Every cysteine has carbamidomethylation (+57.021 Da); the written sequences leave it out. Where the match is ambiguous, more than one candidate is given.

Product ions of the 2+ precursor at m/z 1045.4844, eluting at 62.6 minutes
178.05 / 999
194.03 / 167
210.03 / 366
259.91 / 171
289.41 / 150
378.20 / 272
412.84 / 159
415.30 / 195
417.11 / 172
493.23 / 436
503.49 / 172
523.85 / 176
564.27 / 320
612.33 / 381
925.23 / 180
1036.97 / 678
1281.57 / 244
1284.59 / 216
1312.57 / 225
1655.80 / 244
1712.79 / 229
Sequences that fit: {"TYLDLLCSMCDLSNASVK": 0.60, "something unlisted": 0.40}
Labelled peaks: y15 (1712.79), b3 +TYL (378.20), b4 +D (493.23), prec-NH3^2 (1036.97)

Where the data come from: The origin of the sample is Homo sapiens. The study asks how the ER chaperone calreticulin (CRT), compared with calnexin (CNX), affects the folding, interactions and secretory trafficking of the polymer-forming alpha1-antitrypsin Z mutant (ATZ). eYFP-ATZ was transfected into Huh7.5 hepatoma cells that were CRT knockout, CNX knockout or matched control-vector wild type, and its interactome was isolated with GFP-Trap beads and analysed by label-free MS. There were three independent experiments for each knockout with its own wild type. The digestion used trypsin. Peptides were fragmented with HCD.